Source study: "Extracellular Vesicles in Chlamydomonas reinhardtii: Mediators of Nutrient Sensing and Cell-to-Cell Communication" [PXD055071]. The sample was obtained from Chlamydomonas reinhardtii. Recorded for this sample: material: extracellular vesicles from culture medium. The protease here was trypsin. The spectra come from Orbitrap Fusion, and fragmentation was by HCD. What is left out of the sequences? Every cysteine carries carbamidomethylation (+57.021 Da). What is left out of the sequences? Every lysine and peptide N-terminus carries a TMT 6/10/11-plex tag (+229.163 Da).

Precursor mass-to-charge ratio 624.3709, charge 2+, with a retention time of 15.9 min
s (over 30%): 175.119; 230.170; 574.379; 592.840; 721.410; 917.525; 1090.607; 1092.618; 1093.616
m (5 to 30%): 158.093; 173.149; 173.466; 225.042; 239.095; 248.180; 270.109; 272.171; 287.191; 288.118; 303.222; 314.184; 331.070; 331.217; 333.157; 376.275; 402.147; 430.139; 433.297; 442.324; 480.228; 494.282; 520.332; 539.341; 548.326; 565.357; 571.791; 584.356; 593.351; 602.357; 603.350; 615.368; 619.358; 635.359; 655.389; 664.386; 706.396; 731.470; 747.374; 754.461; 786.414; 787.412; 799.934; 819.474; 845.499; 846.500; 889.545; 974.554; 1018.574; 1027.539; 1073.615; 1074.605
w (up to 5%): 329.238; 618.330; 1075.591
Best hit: TYVAGPVGVR
ID confidence: 99%
Competing matches: n/a
Chemical formula: C54[13C]4H95N14[15N]O15 | Monoisotopic mass: 1246.7237 Da | Error: +2.9 ppm | Explained intensity: 37% | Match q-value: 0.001 | Observed mass: 1246.727 Da | Residues the ladder does not order: P6-V7
Fragment matches: b7 (917.525), b5 (721.410), whole tag (230.170), y1 (175.119), b8 (974.554), b3 (593.351), p-H2O++ (615.368), y7 (655.389), b1 (331.217), b4 (664.386), y8 (754.461), b2 (494.282), b9 (1073.615), y6 (584.356), y3-NH3 (314.184), a1 (303.222), y1-NH3 (158.093), a3 (565.357)